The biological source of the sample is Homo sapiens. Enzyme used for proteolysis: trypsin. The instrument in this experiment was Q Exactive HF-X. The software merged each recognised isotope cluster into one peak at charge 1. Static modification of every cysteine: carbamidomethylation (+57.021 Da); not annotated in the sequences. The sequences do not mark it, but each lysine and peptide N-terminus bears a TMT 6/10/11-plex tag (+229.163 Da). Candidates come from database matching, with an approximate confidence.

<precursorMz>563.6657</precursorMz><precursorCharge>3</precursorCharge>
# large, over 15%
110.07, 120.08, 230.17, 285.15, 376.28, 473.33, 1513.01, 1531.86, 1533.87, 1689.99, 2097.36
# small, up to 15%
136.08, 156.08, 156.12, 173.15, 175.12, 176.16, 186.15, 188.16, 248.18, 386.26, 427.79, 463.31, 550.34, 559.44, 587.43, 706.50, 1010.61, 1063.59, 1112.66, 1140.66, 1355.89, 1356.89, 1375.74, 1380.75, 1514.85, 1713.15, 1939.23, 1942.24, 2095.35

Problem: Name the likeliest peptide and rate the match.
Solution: KFFEESSK - confident

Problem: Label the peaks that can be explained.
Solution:
376.28 → y1
463.31 → y2
550.34 → y3
587.43 → b1
1010.61 → b4
559.44 → a1
706.50 → a2
120.08 → immonium F
230.17 → tag ion

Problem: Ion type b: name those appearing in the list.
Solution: b1 and b4.

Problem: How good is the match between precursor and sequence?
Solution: Computed m/z 563.6657, giving -0.1 ppm error.